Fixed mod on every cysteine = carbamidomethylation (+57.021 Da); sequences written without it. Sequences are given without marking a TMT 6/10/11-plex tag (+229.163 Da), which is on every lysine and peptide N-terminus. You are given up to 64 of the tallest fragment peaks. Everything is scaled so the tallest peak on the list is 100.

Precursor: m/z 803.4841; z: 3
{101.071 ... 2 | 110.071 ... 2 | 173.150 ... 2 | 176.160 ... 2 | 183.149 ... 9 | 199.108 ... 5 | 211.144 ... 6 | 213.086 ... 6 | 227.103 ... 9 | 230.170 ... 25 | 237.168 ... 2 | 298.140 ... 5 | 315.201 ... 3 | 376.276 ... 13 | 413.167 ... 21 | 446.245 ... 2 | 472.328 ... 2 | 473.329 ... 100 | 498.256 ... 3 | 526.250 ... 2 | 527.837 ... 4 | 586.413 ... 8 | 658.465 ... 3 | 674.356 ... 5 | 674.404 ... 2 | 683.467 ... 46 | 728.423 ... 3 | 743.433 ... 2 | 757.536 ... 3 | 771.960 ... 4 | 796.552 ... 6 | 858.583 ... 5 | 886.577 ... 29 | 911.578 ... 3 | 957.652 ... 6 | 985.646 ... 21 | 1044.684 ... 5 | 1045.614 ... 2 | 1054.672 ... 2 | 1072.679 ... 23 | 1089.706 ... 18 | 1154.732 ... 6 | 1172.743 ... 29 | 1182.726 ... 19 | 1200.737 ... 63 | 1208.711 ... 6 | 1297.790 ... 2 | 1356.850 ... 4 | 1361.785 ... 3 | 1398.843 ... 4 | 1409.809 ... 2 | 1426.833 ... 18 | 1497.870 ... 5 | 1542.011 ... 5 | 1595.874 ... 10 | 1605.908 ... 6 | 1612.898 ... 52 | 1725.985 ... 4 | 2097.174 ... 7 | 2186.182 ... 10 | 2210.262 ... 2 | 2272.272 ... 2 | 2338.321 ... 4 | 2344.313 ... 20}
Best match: AKVEVSQPEADLPLPK
Confidence in the match: almost certain
Mods: only the fixed ones
Theoretical neutral mass: 2407.4295 Da
Error: +0.4 ppm
Explained intensity: 82%
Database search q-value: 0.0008
Organism: Homo sapiens
Order taken from the database: A1-K2
Assigned peaks: y2 = 473.329 | b7 = 1200.737 | b11 = 1612.898 | y4 = 683.467 | b4 = 886.577 | a7 = 1172.743 | tag ion = 230.170 | b6 = 1072.679 | internal PEAD = 413.167 | b5 = 985.646 | b7-H2O = 1182.726 | b9 = 1426.833 | y1 = 376.276 | b11-NH3 = 1595.874 | internal LP-CO = 183.149 | internal PE = 227.103 | y3 = 586.413 | y5 = 796.552 | y9 = 1208.711 | internal LP = 211.144 | a5 = 957.652 | b10 = 1497.870 | internal PEA = 298.140 | internal PE-CO = 199.108 | a4 = 858.583 | a6 = 1044.684 | b6-H2O²⁺ = 527.837 | a9 = 1398.843 | b12 = 1725.985 | b2 = 658.465 | y6 = 911.578 | b3 = 757.536 | internal PEADL = 526.250 | b9-NH3 = 1409.809 | imm(Q) = 101.071 | b6-H2O = 1054.672 | y15-H2O²⁺ = 1045.614 | y2²⁺ = 237.168 | b8 = 1297.790

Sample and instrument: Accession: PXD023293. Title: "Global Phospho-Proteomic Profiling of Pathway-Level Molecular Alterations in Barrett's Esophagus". The sample material stems from Homo sapiens. Recorded for this sample: material: esophageal biopsy; multiplexed: Barrett's esophagus, paired adjacent normal and non-Barrett's control biopsies. The protease used was trypsin. The experiment used Q Exactive HF-X as its mass spectrometer. The peak lists were processed by MaxQuant, which moves fragments of known charge to their 1+ m/z.